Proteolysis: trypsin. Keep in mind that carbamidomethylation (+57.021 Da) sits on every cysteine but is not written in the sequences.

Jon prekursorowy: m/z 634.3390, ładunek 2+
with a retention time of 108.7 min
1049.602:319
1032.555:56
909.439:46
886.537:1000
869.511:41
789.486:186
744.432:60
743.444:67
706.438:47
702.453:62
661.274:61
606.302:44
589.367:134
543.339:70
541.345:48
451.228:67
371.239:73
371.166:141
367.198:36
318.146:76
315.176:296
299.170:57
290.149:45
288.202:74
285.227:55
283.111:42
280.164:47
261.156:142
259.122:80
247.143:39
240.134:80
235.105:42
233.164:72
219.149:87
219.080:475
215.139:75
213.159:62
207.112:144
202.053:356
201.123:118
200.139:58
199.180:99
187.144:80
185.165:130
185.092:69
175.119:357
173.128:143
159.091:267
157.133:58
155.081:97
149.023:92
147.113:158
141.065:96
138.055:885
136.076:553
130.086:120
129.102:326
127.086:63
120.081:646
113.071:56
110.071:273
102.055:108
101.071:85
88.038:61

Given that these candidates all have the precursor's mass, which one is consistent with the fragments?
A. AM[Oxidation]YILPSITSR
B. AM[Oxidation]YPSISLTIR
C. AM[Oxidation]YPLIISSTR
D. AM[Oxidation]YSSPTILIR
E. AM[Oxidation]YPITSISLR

B fits best. The b and y ions that match come to 4 for A, 8 for B, 5 for C, 5 for D and 6 for E.

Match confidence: firm
Peak labels: imm Y 136.076 | b2-64 155.081 | y1 175.119 | b2 219.080 | y2 288.202 | b3-64 318.146 | y3-18 371.239 | y5 589.367 | y6 702.453 | y7 789.486 | y8-17 869.511 | y8 886.537 | y9 1049.602